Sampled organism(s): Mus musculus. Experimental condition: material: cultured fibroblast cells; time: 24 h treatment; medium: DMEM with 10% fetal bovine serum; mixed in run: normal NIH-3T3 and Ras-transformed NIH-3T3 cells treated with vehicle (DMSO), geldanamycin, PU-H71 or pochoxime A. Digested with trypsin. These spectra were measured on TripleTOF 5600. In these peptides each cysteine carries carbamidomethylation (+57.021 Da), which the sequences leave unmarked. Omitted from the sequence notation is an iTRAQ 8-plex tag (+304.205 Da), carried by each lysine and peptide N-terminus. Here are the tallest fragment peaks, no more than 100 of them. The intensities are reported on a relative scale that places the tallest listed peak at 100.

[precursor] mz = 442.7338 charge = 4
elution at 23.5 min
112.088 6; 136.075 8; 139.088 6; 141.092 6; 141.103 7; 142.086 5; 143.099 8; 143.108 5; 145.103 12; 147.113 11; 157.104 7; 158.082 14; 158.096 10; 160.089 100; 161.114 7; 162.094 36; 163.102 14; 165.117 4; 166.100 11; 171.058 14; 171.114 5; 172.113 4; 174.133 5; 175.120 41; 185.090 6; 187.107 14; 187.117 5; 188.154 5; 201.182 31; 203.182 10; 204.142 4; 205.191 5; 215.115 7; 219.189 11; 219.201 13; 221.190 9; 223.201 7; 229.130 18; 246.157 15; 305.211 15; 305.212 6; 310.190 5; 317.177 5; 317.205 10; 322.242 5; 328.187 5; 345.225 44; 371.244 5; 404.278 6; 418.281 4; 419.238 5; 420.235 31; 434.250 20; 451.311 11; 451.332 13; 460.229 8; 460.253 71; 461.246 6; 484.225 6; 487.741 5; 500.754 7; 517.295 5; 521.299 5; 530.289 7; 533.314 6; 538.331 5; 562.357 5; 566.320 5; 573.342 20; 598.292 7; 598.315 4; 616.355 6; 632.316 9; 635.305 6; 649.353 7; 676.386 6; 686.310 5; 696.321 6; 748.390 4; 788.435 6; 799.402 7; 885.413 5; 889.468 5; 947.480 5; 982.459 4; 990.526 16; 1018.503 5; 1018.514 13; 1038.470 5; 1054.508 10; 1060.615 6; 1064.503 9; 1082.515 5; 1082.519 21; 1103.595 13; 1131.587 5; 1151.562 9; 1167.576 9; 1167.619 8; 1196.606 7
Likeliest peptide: EM(+15.99)DRETLIDVAR - 99%
Calculated monoisotopic mass: 1766.9140 Da
Matched intensity: 24%
Bonds covered: 7 of 11
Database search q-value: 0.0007
Protein match: T-complex protein 1 subunit zeta (Cct6a, P80317)
Protein's organism: Mus musculus
Observed mass: 1766.906 Da
Ions assigned: 460.253 is y4; 345.225 is y3; 175.120 is y1; 573.342 is y5; 229.130 is y2-NH3; 246.157 is y2; 1018.514 is b6-CH4SO; 1064.503 is b6-H2O; 305.212 is cleaved tag; 112.088 is immonium R-NH3; 696.321 is b3; 328.187 is int IDV; 1082.515 is b6; 517.295 is b2-CH4SO